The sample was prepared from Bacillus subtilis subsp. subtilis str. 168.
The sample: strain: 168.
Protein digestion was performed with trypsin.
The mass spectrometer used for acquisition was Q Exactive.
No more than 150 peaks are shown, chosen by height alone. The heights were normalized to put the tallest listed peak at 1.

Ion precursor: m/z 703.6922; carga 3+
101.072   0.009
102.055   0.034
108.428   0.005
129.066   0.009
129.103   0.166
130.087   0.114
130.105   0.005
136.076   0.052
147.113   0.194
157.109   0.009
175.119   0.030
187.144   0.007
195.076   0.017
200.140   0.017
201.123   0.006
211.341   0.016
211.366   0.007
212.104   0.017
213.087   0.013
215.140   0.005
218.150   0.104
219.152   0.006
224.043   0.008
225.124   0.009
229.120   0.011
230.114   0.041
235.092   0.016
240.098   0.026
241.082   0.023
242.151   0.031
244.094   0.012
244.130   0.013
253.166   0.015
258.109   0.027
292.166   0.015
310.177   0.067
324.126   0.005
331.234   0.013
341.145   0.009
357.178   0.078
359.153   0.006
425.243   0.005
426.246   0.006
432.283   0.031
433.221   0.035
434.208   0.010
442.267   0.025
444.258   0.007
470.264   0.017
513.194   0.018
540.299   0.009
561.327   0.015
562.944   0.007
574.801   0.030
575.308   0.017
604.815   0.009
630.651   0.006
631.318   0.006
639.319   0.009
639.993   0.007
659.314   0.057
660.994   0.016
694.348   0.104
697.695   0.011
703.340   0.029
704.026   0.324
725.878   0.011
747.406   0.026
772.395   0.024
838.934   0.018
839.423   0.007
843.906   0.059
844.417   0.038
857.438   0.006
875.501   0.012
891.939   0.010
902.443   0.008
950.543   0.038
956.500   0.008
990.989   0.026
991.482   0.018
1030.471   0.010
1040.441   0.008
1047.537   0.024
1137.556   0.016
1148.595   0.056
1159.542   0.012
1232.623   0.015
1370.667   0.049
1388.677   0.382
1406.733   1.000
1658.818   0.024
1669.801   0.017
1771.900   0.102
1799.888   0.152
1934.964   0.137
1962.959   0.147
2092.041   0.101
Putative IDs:
1) RFEPELEEEKRNELYK, high
Mods: none | Elemental formula: C93H145N25O31 | Theoretical neutral mass: 2108.0538 Da | Protein match: Glycerol kinase (glpK, P18157) | Neutral mass: 2108.055 Da | Residues whose order the peaks leave open: R1-E3, P4-E5, K10-E13
Marked peaks: 147.11 is y1 | 129.10 is y1-H2O | 1799.89 is b14 | 1962.96 is b15 | 1934.96 is y15-H2O | 130.09 is y1-NH3 | 1771.90 is a14 | 357.18 is NEL internal | 310.18 is y2 | 843.91 is b13^2+ | 659.31 is b5 | 136.08 is imm(Y) | 950.54 is y7 | 433.22 is b3 | 102.06 is imm(E) | 1658.82 is y13-H2O | 772.40 is b6 | 838.93 is y13^2+ | 1669.80 is b13-NH3 | 292.17 is y2-H2O | 1159.54 is b9 | 697.70 is precursor-H2O^3+ | 725.88 is y11^2+ | 891.94 is b14-NH3^2+ | 1030.47 is b8 | 604.82 is y9^2+ | 540.30 is y8^2+ | 631.32 is a5 | 130.11 is y1-H2O isotope